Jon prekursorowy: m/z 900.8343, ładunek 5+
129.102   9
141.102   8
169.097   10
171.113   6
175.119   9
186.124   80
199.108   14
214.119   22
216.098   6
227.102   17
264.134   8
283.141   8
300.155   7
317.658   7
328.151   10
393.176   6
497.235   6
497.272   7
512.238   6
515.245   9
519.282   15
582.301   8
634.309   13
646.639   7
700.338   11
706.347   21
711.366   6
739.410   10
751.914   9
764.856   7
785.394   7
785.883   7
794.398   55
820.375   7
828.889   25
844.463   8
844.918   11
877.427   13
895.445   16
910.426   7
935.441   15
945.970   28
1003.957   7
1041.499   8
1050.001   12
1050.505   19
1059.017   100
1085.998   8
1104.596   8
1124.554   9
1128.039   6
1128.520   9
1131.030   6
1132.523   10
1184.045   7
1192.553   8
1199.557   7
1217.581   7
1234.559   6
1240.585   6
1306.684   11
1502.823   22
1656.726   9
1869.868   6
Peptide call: NVPFSHLSLEKDNMEQPTTSQPETTTPQGLLSDKDDMGRR (good, 90%)
Formula: C188H303N55O69S2; Theoretical neutral mass: 4499.1333 Da; Error: +0.4 ppm; Matched intensity: 65%; From protein: Acrosomal protein KIAA1210 (KIAA1210, Q9ULL0); Residues: 581-620; Observed mass: 4499.135 Da; Residues whose order the peaks leave open: N1-V2, P3-Q16, P17-S20, P22-E23, P27-D33, K34-D35, M37-R39
Peak assignments:
- GL internal, 171.113
- y1, 175.119
- a2, 186.124
- PT internal, 199.108
- b2, 214.119
- SQ internal, 216.098
- PE internal, 227.102
- PQG internal, 283.141
- PTT internal, 300.155
- y5(2+), 317.658
- PET internal, 328.151
- PTTSQ internal, 515.245
- y4, 519.282
- PFSHL internal, 582.301
- y5, 634.309
- y19(3+), 706.347
- y14-H2O(2+), 785.394
- y14-NH3(2+), 785.883
- y14(2+), 794.398
- y15(2+), 844.918
- y7, 877.427
- y16(2+), 895.445
- b16(2+), 935.441
- y17(2+), 945.970
- y19-H2O(2+), 1050.001
- y19-NH3(2+), 1050.505
- y19(2+), 1059.017
- b20(2+), 1128.520
- b21-NH3(2+), 1184.045
- b16, 1869.868

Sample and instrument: organism=Homo sapiens. Proteins were proteolysed with trypsin. The data were collected using HCD fragmentation.